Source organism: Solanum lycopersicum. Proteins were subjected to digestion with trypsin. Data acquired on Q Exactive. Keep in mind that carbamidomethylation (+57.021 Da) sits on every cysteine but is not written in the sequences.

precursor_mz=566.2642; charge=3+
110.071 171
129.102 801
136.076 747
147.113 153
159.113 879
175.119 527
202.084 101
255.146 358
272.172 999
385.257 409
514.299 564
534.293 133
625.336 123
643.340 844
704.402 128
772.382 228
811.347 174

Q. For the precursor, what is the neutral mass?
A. 1695.771 Da, i.e. (m/z − 1.00728) × 3.

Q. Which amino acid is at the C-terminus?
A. R, arginine.

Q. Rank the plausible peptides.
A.
#1 SVKHDEDNEEEIPR (very high)

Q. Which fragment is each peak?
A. 175.119 y1, 272.172 y2, 385.257 y3, 514.299 y4, 643.340 y5, 772.382 y6, 255.146 y2-NH3, 625.336 y5-H2O, 159.113 a2, 110.071 imm. H

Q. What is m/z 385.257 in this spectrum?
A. The peak at m/z 385.257 comes from y3, that is, the last 3 residues (IPR), charge 1+.

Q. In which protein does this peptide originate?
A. Tudor domain-containing protein (LOC101268581, A0A3Q7HSC9), residues 597 to 610.

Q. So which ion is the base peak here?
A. Identity of m/z 272.172: y2 - the last 2 residues (PR), charge 1+.

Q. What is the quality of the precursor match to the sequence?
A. Computed m/z 566.2639, giving +0.4 ppm error.